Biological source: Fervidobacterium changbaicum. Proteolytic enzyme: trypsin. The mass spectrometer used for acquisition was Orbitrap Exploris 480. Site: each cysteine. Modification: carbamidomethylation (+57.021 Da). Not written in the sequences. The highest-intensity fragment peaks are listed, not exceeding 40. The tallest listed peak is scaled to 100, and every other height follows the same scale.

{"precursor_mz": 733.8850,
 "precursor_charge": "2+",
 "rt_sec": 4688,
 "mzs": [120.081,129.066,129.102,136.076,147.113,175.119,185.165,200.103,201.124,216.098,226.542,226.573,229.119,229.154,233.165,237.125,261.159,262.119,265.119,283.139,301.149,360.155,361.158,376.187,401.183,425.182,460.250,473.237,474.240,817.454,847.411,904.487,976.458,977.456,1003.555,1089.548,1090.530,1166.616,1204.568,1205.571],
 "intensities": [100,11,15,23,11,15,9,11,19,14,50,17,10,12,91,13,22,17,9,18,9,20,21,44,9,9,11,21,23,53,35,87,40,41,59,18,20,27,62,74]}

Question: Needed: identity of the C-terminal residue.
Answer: D, that is, aspartate.

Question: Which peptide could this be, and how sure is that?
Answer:
  AGATYVSPFIGRID (prob. 0.99)

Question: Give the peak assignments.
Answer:
460.250 y_4
817.454 y_7
904.487 y_8
1003.555 y_9
1166.616 y_10
129.066 b_2
200.103 b_3
301.149 b_4
229.119 y_2-H2O
283.139 b_4-H2O
120.081 F immonium
136.076 Y immonium

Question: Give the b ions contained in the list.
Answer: b2, b3 and b4.

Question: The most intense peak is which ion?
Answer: The m/z 120.081 peak is F immonium, meaning the immonium ion of phenylalanine.

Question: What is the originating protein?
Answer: Probable transaldolase (fsa, A0ABX5QTA1), residues 121 to 134.